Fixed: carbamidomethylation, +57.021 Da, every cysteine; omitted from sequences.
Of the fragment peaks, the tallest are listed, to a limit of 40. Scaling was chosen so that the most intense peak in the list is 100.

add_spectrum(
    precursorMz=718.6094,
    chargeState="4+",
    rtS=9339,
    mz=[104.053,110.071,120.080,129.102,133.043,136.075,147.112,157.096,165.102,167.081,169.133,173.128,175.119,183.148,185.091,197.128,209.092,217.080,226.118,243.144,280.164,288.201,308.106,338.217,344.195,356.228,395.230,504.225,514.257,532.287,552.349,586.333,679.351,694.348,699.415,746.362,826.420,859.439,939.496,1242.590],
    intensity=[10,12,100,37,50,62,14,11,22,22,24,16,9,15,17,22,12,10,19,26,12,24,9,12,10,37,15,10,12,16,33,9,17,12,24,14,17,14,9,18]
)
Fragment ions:
imm(M)	104.053
imm(H)	110.071
imm(F)	120.080
y1-H2O	129.102
imm(C(cam))	133.043
y1	147.112
int PS-CO	157.096
int PS-H2O	167.081
int PV-CO	169.133
int PS	185.091
int PV	197.128
int TD	217.080
b2-NH3	226.118
b2	243.144
int FC	308.106
b3-H2O	338.217
int PVF	344.195
b3	356.228
y3	395.230
int PVFC	504.225
y4	532.287
b5	552.349
y5	679.351
b6	699.415
y6	826.420
b7	859.439
y7	939.496
y10	1242.590
Shortlist:
  NKIPVFCPSLTDGSIGDMLFFHTFK, very strong
Share of listed intensity explained: 74%; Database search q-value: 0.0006

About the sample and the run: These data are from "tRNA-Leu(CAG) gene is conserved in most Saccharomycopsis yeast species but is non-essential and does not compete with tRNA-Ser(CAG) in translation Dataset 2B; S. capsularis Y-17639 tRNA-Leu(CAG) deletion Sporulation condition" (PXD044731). Source species: Saccharomycopsis capsularis. For digestion, trypsin was used. Data were collected with HCD fragmentation on Q Exactive.